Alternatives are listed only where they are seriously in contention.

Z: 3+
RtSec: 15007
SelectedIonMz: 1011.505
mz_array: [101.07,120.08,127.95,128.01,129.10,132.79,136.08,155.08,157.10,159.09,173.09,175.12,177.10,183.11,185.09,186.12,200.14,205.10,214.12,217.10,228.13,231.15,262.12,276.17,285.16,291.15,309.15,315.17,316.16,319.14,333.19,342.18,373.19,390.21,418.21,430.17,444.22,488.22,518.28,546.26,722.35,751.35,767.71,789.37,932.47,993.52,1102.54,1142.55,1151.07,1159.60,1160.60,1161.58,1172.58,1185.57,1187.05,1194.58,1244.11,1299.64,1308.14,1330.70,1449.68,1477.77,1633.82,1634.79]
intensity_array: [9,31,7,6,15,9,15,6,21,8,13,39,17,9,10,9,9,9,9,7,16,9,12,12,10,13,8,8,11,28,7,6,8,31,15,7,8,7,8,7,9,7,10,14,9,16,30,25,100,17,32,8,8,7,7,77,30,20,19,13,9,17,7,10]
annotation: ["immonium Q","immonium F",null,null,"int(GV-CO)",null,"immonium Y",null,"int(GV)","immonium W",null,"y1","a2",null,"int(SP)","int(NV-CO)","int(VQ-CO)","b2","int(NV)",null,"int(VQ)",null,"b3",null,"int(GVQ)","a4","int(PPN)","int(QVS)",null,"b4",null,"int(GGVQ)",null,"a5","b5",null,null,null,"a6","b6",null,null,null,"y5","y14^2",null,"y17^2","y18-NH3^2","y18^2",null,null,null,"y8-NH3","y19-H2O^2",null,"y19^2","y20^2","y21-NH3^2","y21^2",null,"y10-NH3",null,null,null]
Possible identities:
* GFGGVQVSPPNENVAIYNPFRP[Oxidation]WWER [long shot, 15%]
* GFGGVQVSPPNENVAIYNPFRPWW[Oxidation]ER [long shot, 10%]
* GFGGVQVSPPNENVAIYNPFRPW[Oxidation]WER [long shot, 10%]
Too few site-determining ions to place the modification firmly.
Neutral mass: 3031.493 Da

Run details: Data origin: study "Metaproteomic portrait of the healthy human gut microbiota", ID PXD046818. Conditions of this sample: organism: human gut metagenome; material: feces; clinical group: healthy. Protein digestion was performed with trypsin. Acquisition details: instrument orbitrap, fragmentation HCD.